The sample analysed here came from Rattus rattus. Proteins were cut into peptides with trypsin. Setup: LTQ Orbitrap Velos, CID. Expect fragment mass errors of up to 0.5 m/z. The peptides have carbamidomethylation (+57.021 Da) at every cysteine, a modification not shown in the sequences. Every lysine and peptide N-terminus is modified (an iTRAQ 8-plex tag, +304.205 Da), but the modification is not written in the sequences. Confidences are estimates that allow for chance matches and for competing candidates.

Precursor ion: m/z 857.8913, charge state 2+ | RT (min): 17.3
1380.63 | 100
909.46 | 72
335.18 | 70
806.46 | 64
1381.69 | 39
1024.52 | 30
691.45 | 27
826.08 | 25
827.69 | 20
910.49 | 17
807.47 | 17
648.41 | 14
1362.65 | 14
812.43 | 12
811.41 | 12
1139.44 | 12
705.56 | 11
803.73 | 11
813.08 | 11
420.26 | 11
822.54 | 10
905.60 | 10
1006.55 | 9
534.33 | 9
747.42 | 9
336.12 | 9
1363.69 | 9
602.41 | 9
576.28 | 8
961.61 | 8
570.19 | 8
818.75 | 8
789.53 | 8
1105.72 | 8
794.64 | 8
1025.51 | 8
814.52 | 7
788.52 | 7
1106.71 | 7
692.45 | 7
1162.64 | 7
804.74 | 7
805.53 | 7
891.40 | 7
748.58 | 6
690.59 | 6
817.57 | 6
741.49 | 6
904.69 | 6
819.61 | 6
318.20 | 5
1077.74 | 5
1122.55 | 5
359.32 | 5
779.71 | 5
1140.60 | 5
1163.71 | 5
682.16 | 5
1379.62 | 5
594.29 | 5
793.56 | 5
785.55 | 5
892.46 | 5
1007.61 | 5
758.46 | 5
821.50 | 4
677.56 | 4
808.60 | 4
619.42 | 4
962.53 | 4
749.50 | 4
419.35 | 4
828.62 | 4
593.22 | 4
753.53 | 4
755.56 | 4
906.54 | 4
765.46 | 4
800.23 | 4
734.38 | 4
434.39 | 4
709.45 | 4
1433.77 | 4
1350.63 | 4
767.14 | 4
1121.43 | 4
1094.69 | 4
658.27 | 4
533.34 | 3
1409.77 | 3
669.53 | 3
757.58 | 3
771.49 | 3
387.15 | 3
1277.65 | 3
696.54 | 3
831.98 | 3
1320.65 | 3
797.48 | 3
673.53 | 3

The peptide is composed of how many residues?
Its length is 11 residues.

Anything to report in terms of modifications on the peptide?
No, there is none to report.

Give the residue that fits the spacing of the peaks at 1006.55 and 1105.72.
The interval measures 99.17 and matches valine (V), residue mass 99.07.

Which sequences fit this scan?
DRDDSLVCDCR (confidence 99%)

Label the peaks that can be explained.
y2-NH3 318.20; y2 335.18; b1 420.26; y9(2+) 570.19; b2 576.28; y4-NH3 593.22; y10(2+) 648.41; b3 691.45; b3 13C 692.45; b4-H2O 788.52; b4-NH3 789.53; b4 806.46; b4 13C 807.47; y6 822.54; y7-H2O 891.40; y7 909.46; y7 13C 910.49; b6 1006.55; b6 13C 1007.61; y8 1024.52; y8 13C 1025.51; b7 1105.72; y9-H2O 1121.43; y9-NH3 1122.55; y9 1139.44; y9 13C 1140.60; y10-H2O 1277.65; b9-H2O 1362.65; b9 1380.63; b9 13C 1381.69

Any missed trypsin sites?
Total missed: 1 (after R2).